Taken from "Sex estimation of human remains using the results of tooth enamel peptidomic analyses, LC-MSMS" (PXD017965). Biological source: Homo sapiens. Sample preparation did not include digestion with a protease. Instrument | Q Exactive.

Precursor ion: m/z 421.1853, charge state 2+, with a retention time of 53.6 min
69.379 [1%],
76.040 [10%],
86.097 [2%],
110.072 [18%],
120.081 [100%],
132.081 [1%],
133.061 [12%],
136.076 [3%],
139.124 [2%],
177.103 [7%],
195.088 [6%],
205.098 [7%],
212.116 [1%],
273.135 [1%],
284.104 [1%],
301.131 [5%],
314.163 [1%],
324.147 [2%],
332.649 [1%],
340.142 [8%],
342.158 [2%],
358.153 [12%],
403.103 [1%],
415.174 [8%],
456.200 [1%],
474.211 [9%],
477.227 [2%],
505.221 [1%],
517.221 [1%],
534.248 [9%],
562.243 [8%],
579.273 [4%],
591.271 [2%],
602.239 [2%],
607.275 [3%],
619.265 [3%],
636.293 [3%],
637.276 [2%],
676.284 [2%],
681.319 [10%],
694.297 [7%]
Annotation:
76.040: y1
110.072: H immonium
120.081: F immonium
133.061: y2
136.076: Y immonium
177.103: a2
195.088: HG internal
205.098: b2
273.135: YH-CO internal
301.131: YH internal
342.158: HGF internal
358.153: GYH internal
415.174: GYHG internal
474.211: y5
477.227: a4
505.221: b4
534.248: a5
562.243: b5
637.276: y6
694.297: y7
Top candidate: FGYHGFGG
P(correct): 99%
Modifications: none; Chemical formula: C41H48N10O10; Calculated monoisotopic mass: 840.3555 Da; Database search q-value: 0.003; Protein: Enamelin (ENAM, Q9NRM1); Position in protein: 203-210; Organism: Homo sapiens; Order taken from the database: none